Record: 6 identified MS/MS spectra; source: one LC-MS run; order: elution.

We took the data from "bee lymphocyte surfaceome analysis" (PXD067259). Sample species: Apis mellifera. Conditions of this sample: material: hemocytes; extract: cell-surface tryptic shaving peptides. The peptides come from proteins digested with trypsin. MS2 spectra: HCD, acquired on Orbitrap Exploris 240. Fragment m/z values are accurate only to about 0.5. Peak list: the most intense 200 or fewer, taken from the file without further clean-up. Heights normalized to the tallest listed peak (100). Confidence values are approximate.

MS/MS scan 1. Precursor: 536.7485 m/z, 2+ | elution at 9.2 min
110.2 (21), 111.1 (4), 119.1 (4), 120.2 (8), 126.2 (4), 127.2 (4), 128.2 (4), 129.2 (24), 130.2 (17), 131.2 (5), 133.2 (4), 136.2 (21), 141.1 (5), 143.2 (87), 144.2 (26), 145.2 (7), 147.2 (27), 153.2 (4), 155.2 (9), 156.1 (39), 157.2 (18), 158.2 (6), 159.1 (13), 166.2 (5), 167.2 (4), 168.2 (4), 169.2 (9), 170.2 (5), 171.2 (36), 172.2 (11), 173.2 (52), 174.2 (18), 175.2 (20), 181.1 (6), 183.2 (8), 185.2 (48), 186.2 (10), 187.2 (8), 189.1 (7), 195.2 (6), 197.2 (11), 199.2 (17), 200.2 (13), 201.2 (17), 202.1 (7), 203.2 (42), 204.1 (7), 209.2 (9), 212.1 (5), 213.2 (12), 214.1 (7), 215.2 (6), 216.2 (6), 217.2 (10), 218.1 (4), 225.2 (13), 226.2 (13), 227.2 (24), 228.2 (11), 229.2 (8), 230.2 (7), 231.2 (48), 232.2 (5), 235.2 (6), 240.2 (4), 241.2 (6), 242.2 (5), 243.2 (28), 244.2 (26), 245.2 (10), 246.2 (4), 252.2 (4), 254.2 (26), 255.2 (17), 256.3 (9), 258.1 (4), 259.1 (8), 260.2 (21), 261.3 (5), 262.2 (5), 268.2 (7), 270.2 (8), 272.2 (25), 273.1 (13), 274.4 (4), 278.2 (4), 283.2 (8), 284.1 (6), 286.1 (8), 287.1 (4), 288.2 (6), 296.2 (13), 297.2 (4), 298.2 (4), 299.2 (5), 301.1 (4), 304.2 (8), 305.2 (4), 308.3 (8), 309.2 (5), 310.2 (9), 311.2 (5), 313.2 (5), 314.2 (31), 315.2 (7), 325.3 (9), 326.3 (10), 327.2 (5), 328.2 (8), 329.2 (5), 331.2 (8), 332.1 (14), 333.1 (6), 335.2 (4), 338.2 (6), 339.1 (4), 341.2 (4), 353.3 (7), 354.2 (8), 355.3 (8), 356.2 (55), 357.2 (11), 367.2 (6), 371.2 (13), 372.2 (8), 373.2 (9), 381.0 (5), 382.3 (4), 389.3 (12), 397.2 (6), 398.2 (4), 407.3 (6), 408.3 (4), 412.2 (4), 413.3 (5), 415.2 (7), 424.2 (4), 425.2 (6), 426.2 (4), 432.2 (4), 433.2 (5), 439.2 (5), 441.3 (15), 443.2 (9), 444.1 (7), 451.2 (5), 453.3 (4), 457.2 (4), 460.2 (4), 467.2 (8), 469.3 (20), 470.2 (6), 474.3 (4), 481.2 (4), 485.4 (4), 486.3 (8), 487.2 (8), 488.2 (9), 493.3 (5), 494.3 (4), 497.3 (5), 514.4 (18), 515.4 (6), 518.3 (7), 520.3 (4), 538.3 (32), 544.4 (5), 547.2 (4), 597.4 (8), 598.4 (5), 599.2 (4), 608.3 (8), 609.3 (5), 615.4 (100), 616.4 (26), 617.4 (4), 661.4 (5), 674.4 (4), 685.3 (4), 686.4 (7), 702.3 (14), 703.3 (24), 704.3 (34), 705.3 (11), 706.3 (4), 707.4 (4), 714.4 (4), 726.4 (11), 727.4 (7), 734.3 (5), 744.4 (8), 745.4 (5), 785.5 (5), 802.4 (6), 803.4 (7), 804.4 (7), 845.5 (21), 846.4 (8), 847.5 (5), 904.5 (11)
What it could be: {"GITVSENESH": "99%"}
Monoisotopic mass: 1071.4833 Da; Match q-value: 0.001
Identified fragments: [(110.2, "H immonium"), (143.2, "a2"), (153.2, "b2-H2O"), (156.1, "y1"), (171.2, "b2"), (225.2, "y2-H2O"), (243.2, "y2"), (254.2, "b3-H2O"), (272.2, "b3"), (308.3, "y5^2+"), (353.3, "b4-H2O"), (354.2, "y3-H2O"), (371.2, "b4"), (486.3, "y4"), (615.4, "y5"), (616.4, "y5 iso1"), (702.3, "y6")]

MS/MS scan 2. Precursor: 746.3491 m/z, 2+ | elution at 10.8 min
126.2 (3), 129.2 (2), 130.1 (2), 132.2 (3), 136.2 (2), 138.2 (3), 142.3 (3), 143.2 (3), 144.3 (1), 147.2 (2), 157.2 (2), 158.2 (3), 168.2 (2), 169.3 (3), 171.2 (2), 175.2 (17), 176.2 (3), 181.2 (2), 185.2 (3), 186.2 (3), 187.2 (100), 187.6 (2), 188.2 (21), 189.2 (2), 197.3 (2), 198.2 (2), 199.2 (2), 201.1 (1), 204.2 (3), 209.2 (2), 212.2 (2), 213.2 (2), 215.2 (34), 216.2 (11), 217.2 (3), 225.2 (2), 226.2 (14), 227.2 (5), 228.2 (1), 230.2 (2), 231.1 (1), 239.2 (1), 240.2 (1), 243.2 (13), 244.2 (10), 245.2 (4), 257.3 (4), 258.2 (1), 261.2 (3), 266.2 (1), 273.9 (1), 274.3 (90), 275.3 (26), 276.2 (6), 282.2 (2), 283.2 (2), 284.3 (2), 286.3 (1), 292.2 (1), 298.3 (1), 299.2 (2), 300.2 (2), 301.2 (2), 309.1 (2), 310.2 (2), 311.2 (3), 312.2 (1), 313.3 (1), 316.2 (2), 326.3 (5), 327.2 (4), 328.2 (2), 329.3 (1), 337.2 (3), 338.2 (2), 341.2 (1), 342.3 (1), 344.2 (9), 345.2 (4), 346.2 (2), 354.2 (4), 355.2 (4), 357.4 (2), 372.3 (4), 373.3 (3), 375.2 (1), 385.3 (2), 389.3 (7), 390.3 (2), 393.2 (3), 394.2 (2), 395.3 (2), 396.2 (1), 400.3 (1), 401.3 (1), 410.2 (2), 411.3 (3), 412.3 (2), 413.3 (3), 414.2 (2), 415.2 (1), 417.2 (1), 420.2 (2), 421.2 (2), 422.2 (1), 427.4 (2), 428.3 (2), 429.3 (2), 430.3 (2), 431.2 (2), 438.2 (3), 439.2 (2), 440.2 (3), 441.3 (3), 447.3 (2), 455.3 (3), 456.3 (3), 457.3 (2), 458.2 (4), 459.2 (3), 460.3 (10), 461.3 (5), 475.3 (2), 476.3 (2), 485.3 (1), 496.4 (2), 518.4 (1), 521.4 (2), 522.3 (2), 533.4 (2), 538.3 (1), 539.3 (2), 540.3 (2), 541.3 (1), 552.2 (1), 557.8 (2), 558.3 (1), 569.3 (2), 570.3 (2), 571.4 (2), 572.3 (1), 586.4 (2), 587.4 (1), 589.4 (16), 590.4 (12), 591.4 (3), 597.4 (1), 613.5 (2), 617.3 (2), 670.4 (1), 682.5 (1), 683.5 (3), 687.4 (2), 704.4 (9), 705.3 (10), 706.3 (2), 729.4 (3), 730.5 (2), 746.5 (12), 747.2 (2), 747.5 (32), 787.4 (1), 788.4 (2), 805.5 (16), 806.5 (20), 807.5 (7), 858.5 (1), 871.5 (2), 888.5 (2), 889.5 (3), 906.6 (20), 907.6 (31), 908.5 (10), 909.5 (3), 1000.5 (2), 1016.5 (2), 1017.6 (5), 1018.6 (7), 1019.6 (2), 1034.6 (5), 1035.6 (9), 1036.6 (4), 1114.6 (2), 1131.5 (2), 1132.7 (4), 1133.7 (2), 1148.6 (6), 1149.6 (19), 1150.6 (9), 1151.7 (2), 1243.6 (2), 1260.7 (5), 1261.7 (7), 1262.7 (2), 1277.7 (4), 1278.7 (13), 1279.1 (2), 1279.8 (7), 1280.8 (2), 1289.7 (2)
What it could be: {"TLENQTTDEADVR": "99%"}
Monoisotopic mass: 1490.6849 Da; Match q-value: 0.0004
Identified fragments: [(158.2, "y1-NH3"), (175.2, "y1"), (187.2, "a2"), (197.3, "b2-H2O"), (215.2, "b2"), (257.3, "y2-NH3"), (274.3, "y2"), (326.3, "b3-H2O"), (344.2, "b3"), (372.3, "y3-NH3"), (389.3, "y3"), (390.3, "y3 iso1"), (440.2, "b4-H2O"), (458.2, "b4"), (460.3, "y4"), (569.3, "b5-NH3"), (586.4, "b5"), (589.4, "y5"), (704.4, "y6"), (805.5, "y7"), (889.5, "y8-NH3"), (906.6, "y8"), (1017.6, "y9-NH3"), (1034.6, "y9"), (1131.5, "y10-NH3"), (1148.6, "y10"), (1277.7, "y11")]

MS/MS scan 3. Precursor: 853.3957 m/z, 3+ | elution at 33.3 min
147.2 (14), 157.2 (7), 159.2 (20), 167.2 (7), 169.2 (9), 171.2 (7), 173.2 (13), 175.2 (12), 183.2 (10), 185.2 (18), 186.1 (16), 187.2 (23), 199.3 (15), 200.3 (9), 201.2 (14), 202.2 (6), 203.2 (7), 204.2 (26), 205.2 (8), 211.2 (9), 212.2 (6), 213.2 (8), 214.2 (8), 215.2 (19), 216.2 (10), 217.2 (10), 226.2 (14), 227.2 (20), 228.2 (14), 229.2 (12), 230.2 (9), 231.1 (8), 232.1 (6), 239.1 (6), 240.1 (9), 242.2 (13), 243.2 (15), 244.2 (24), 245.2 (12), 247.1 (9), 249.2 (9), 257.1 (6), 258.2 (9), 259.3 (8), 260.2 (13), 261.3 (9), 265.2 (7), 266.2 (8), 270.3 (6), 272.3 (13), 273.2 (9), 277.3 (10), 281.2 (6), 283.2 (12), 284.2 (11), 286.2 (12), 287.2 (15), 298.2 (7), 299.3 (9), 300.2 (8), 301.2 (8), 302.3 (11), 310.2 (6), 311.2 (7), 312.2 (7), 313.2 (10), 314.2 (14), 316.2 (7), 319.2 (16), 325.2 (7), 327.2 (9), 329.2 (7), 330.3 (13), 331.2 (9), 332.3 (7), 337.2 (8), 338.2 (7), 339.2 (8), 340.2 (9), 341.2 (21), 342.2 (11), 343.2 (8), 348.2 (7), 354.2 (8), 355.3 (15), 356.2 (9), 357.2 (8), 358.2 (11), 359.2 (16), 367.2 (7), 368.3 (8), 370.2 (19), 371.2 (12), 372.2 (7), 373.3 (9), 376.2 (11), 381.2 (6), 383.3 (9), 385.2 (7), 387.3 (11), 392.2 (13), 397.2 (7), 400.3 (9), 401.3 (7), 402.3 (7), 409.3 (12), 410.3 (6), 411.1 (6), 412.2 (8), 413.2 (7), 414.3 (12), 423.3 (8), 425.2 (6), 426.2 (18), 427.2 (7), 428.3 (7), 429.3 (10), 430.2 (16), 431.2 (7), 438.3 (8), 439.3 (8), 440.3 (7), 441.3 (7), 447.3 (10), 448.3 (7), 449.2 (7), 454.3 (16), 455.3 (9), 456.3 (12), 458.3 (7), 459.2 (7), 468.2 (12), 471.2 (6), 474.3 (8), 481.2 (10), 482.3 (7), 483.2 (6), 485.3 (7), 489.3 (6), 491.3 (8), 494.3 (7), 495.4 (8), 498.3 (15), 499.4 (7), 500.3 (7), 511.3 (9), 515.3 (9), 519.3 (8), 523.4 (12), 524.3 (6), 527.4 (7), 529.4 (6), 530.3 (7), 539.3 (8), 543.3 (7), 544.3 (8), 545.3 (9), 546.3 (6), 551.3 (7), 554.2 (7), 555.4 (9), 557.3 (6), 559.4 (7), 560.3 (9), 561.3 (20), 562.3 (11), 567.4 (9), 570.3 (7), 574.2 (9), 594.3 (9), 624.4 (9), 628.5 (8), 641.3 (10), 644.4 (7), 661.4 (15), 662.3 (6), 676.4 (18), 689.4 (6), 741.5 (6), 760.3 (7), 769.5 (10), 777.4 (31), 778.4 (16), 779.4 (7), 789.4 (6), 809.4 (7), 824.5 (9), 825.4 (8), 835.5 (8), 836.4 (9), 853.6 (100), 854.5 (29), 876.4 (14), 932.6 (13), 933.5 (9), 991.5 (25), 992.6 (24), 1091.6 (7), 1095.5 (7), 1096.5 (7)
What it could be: {"TGLPSGQQYYLDGSVDVTDNQDGK at M+1": "99%"}
Monoisotopic mass: 2556.1616 Da; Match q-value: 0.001
Identified fragments: [(147.2, "y1"), (159.2, "b2"), (204.2, "y2"), (244.2, "a3"), (272.3, "b3"), (301.2, "y3-H2O"), (319.2, "y3"), (438.3, "b5-H2O"), (447.3, "y4"), (456.3, "b5"), (495.4, "b6-H2O"), (543.3, "y5-H2O"), (561.3, "y5"), (624.4, "b7-NH3"), (676.4, "y6"), (769.5, "b8"), (777.4, "y7"), (778.4, "y7 iso1"), (876.4, "y8"), (932.6, "b9 or b18-H2O^2+"), (991.5, "y9"), (1095.5, "b10")]

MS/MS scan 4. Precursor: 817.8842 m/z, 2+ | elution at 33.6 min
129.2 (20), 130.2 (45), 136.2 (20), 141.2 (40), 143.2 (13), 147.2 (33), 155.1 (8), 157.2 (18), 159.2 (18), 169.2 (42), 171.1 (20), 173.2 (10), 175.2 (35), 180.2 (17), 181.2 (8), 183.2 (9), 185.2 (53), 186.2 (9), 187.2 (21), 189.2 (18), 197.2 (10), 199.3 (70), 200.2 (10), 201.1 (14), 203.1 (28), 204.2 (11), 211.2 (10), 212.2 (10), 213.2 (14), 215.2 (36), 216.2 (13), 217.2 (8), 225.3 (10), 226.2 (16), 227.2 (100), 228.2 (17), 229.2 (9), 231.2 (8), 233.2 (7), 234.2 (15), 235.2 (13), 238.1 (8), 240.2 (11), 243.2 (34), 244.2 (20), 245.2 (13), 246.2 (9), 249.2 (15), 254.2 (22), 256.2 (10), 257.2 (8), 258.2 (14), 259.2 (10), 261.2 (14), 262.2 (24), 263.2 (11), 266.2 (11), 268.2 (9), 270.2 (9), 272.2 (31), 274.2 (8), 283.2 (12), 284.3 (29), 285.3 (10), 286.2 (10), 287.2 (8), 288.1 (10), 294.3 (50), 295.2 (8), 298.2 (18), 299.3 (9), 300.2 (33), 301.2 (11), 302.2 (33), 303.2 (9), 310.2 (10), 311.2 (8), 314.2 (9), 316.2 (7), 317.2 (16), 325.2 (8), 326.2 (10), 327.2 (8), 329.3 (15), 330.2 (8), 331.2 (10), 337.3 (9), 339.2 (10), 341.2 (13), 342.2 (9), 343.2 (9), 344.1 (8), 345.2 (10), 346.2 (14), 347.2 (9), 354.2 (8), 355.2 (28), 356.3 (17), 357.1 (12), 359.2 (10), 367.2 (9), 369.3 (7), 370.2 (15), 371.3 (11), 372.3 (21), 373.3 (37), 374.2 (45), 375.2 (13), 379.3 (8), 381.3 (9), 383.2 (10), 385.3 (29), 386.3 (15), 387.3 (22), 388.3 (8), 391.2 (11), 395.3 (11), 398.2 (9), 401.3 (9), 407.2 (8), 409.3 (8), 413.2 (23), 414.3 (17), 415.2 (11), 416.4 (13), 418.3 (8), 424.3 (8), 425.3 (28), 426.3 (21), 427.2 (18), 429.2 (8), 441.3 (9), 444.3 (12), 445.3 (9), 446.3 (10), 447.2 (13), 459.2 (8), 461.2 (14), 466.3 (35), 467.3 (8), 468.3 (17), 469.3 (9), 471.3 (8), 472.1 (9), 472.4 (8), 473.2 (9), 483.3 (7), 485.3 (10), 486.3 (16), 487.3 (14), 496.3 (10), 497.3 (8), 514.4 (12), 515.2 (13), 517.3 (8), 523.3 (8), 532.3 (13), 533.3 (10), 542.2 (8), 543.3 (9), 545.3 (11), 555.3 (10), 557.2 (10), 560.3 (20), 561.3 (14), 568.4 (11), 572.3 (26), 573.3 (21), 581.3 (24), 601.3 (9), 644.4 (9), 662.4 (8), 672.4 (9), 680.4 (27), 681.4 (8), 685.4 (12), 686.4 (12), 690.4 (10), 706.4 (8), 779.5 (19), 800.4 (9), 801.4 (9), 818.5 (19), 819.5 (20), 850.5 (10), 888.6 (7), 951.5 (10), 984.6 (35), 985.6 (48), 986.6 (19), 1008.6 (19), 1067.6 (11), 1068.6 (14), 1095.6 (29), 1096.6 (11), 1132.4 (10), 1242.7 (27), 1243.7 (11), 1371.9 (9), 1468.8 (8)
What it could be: {"TTSTIM(ox)PSDIFYDK": "99%"}
Monoisotopic mass: 1633.7545 Da; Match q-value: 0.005
Identified fragments: [(136.2, "Y immonium"), (147.2, "y1"), (175.2, "a2"), (185.2, "b2-H2O"), (203.1, "b2"), (262.2, "y2 or a3"), (272.2, "b3-H2O"), (373.3, "b4-H2O"), (391.2, "b4"), (425.3, "y3"), (486.3, "b5-H2O"), (572.3, "y4"), (685.4, "y5"), (800.4, "y6"), (984.6, "y8")]

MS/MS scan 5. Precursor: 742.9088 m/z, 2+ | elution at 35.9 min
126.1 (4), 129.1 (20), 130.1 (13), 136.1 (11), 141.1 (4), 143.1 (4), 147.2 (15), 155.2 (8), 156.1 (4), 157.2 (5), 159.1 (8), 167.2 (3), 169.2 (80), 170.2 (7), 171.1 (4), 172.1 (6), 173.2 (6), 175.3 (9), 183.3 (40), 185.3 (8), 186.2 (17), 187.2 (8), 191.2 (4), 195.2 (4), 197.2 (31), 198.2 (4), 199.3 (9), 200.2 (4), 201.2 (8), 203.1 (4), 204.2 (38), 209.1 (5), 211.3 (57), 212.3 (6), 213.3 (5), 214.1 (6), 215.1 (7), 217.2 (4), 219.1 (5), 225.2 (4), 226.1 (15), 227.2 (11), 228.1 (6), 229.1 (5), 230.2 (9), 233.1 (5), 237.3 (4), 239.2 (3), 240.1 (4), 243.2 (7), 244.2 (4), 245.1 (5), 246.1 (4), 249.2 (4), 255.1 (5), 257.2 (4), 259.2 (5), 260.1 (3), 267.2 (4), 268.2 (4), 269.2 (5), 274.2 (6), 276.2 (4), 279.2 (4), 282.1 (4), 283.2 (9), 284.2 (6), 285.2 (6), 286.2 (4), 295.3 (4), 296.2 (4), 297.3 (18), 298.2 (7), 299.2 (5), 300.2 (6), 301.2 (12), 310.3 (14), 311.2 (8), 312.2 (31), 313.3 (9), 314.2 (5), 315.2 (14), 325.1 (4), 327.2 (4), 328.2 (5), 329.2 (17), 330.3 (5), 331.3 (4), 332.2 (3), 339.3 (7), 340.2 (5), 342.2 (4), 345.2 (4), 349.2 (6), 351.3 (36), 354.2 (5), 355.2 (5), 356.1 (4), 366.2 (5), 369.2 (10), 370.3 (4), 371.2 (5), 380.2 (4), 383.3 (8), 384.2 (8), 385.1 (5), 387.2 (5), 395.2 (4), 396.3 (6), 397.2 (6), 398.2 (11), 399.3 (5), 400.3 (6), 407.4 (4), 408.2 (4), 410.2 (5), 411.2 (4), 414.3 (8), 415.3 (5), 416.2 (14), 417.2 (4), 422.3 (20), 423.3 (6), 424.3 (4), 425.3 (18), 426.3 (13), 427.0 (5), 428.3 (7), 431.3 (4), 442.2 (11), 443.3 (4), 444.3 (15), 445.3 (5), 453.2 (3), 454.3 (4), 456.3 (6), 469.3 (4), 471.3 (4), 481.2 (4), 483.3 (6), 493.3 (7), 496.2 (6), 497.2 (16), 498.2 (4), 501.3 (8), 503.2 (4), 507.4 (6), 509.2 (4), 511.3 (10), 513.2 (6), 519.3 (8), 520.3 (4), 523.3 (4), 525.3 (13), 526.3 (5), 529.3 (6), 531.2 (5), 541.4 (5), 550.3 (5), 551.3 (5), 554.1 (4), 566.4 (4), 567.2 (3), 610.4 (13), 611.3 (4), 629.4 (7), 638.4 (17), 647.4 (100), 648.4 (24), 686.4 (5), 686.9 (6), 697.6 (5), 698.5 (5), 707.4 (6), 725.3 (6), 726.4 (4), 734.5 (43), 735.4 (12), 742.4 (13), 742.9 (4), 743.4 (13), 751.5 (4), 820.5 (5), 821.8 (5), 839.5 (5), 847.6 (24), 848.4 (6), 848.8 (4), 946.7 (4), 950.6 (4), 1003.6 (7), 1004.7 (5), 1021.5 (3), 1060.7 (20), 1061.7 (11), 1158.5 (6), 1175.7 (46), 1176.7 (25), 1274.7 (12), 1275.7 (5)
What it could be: {"IPVN(deam)GGVLSPGAAFGK": "99%"}
Monoisotopic mass: 1483.8035 Da; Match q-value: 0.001
Identified fragments: [(129.1, "y1-H2O"), (147.2, "y1"), (183.3, "a2"), (186.2, "y2-H2O"), (204.2, "y2"), (211.3, "b2"), (310.3, "b3"), (351.3, "y3"), (407.4, "b4-H2O"), (422.3, "y4"), (423.3, "y4 iso1"), (425.3, "b4"), (493.3, "y5"), (511.3, "a6"), (550.3, "y6"), (610.4, "a7"), (638.4, "b7"), (647.4, "y7"), (648.4, "y7 iso1"), (734.5, "y8"), (735.4, "y8 iso1"), (751.5, "b8"), (847.6, "y9"), (848.4, "y9 iso1"), (946.7, "y10"), (1003.6, "y11"), (1004.7, "y11 iso1"), (1060.7, "y12"), (1061.7, "y12 iso1"), (1175.7, "y13"), (1176.7, "y13 iso1"), (1274.7, "y14"), (1275.7, "y14 iso1")]

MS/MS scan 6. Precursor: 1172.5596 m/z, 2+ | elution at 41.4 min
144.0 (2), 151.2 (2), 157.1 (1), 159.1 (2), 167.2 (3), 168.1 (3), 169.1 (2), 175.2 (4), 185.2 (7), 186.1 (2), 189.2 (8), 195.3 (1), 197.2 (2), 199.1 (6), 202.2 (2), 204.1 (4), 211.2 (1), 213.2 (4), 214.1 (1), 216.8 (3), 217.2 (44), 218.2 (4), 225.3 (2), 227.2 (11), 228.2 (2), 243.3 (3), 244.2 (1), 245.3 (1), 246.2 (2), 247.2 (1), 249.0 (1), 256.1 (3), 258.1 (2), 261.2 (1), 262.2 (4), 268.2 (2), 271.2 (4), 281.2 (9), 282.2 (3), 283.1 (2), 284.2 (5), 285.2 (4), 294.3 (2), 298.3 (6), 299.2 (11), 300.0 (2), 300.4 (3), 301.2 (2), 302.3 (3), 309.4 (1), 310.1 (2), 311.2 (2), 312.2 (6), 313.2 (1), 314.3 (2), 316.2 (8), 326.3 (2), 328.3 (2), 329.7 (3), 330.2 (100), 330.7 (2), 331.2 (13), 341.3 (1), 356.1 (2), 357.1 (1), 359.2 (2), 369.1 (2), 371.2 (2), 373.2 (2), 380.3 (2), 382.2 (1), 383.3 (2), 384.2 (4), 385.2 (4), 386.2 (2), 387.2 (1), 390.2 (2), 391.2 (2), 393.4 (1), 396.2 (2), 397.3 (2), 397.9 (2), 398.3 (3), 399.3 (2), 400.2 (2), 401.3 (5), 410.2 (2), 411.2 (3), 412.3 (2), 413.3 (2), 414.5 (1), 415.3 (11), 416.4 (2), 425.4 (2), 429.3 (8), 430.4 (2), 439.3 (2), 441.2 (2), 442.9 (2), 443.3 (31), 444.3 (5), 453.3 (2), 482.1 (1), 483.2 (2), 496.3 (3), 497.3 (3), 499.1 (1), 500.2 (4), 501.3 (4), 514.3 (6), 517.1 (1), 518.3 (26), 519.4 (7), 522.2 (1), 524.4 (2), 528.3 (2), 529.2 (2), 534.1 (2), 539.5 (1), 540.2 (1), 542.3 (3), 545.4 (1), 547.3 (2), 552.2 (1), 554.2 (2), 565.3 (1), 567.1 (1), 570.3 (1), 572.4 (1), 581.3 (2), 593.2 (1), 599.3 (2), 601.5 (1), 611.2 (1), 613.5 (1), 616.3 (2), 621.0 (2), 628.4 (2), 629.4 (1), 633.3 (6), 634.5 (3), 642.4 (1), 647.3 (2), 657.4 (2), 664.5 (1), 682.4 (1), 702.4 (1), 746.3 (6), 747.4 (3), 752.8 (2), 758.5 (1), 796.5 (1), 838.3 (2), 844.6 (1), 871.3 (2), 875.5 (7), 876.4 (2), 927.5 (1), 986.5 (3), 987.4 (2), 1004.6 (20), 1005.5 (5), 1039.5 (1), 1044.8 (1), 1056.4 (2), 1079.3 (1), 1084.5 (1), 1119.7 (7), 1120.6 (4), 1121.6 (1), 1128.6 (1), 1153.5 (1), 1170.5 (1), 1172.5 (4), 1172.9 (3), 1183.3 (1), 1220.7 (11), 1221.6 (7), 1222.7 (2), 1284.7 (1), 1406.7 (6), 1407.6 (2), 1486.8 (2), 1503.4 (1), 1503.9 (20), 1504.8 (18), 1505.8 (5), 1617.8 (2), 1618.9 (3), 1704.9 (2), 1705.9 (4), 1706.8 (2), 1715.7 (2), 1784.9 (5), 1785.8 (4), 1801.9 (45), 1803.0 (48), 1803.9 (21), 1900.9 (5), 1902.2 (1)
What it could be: {"SEIIVPSNPWTDEEIDQQSR at M+1": "99%"}
Monoisotopic mass: 2342.1026 Da; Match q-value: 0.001
Identified fragments: [(175.2, "y1"), (189.2, "a2"), (199.1, "b2-H2O"), (217.2, "b2"), (262.2, "y2"), (302.3, "a3"), (312.2, "b3-H2O"), (330.2, "b3"), (390.2, "y3"), (415.3, "a4"), (443.3, "b4"), (444.3, "b4 iso1"), (500.2, "y4-H2O"), (514.3, "a5"), (518.3, "y4"), (519.4, "y4 iso1"), (542.3, "b5"), (633.3, "y5"), (634.5, "y5 iso1"), (746.3, "y6"), (747.4, "y6 iso1"), (875.5, "y7"), (876.4, "y7 iso1"), (986.5, "y8-H2O"), (1004.6, "y8"), (1005.5, "y8 iso1"), (1119.7, "y9"), (1120.6, "y9 iso1"), (1220.7, "y10"), (1221.6, "y10 iso1"), (1406.7, "y11"), (1407.6, "y11 iso1"), (1503.9, "y12"), (1504.8, "y12 iso1"), (1617.8, "y13"), (1704.9, "y14"), (1784.9, "y15-NH3"), (1785.8, "y15-NH3 iso1"), (1801.9, "y15"), (1803.0, "y15 iso1"), (1900.9, "y16")]